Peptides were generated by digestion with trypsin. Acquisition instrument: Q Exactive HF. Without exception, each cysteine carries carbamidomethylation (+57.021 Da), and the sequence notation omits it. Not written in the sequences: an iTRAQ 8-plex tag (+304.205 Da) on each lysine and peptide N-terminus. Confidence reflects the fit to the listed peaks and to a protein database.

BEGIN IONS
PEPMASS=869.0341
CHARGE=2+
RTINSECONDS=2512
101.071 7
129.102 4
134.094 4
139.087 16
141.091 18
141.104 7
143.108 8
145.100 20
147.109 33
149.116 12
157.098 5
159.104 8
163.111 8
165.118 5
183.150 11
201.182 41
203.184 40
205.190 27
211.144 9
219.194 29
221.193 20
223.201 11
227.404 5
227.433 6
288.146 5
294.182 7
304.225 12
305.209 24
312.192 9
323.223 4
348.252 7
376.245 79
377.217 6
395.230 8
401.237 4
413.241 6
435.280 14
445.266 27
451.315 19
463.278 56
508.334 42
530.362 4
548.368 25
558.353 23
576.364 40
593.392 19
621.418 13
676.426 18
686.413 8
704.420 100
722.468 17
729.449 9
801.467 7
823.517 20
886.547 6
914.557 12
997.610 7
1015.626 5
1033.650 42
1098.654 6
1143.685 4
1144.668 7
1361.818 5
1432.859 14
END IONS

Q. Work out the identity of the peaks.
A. 101.071 -> immonium Q, 183.150 -> internal PI-CO, 211.144 -> internal PI, 305.209 -> tag ion, 312.192 -> internal PIT, 348.252 -> a1, 376.245 -> b1, 435.280 -> a2, 445.266 -> b2-H2O, 451.315 -> y1, 463.278 -> b2, 508.334 -> y2, 548.368 -> a3, 558.353 -> b3-H2O, 576.364 -> b3, 621.418 -> y3, 676.426 -> a4, 686.413 -> b4-H2O, 704.420 -> b4, 722.468 -> y4, 801.467 -> b5, 823.517 -> y5, 914.557 -> b6, 1015.626 -> y7-H2O, 1033.650 -> y7, 1098.654 -> b8-H2O, 1143.685 -> y8-H2O, 1144.668 -> y8-NH3, 1361.818 -> y10

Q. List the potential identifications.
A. ASLQPITTLGK
Confidence: 0.99